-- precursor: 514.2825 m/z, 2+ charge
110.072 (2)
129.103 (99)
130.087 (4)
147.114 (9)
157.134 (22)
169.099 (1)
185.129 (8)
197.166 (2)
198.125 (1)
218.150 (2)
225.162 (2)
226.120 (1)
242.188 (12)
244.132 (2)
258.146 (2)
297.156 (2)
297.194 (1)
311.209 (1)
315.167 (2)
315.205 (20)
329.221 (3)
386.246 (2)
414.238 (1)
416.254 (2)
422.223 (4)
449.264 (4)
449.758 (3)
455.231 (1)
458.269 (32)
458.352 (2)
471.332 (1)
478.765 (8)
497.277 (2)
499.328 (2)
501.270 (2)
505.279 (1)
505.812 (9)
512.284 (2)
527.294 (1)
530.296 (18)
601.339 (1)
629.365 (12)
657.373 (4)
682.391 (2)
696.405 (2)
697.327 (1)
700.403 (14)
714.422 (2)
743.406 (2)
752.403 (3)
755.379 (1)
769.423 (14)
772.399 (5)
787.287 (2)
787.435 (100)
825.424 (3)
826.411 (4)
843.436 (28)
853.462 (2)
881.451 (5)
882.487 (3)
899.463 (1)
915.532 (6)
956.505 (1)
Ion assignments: 129.10 (y1-18) | 843.44 (y7) | 157.13 (a2) | 147.11 (y1) | 185.13 (b2) | 478.77 (y8^2) | 772.40 (y6) | 881.45 (b8) | 130.09 (y1-17) | 657.37 (y5) | 422.22 (y7^2) | 826.41 (y7-17) | 752.40 (b7) | 825.42 (y7-18) | 501.27 (y4) | 853.46 (a8) | 258.15 (y2-18) | 505.28 (p-18^2) | 527.29 (b5) | 755.38 (y6-17)
Leading candidate: ALADRPQEK (confident, 99%)
Calculated mass: 1026.5458 Da
Precursor error: +4.5 ppm
Matched intensity: 42%
Cleavages seen: 7 of 8
Residues whose order the peaks leave open: P6-Q7
Further peaks fit a co-eluting peptide: IKSAVGGTPAK (2+), giving 218.15 (y2) | 242.19 (b2) | 315.21 (y3) | 329.22 (b3) | 416.25 (y4) | 499.33 (b5) | 530.30 (y6) | 629.37 (y7) | 700.40 (y8) | 714.42 (b8) | 787.44 (y9) | 915.53 (y10)

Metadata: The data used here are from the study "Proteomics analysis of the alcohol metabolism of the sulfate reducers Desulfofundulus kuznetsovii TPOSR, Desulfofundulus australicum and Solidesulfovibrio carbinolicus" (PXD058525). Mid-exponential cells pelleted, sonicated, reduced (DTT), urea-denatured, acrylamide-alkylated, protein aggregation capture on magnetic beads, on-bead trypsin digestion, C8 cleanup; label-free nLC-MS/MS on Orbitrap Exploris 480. Sample conditions: material: cells; genotype: wild type; treatment: electron donor: methanol; dose: 20 mM; medium: sulfate basal medium with cobalt and vitamin B12; time: mid-exponential phase. Digest: trypsin. Acquired on Orbitrap Exploris 480 with HCD.